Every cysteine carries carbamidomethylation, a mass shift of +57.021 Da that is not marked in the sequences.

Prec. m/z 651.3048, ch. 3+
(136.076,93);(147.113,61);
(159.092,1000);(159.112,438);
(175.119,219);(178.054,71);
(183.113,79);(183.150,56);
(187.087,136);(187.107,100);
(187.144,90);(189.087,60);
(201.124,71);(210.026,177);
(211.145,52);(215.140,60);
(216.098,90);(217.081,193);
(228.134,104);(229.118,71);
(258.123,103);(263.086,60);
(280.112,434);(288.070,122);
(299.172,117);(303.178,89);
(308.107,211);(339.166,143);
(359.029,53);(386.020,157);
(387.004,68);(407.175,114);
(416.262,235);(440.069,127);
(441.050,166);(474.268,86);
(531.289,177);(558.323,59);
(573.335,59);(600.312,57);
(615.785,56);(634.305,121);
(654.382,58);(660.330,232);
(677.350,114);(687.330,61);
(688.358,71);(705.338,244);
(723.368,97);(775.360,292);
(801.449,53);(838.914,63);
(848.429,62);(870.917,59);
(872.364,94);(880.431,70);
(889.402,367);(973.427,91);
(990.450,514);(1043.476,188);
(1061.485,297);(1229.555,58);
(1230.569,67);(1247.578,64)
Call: CFVGGLAWATNDEDLQR (prob. 99%)
Precursor mass error: +1.6 ppm | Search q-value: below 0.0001 | Neutral mass: 1950.893 Da
Fragment assignments:
  159.09 imm. W
  175.12 y1
  201.12 internal-DL-28
  216.10 internal-TN
  228.13 internal-GGL
  229.12 internal-DL
  258.12 internal-AW
  280.11 a2
  299.17 internal-GGLA
  303.18 y2
  308.11 b2
  407.18 b3
  416.26 y3
  531.29 y4
  634.31 b6
  660.33 y5
  687.33 b7-18
  705.34 b7
  775.36 y6
  889.40 y7
  973.43 y8-17
  990.45 y8
  1043.48 y9-18
  1061.49 y9
  1229.56 y10-18
  1230.57 y10-18 M+1
  1247.58 y10

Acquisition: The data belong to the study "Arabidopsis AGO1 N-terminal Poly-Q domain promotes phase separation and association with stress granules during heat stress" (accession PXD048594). Biological source: Arabidopsis thaliana. Proteins were subjected to digestion with trypsin. These spectra were measured on Q Exactive Plus.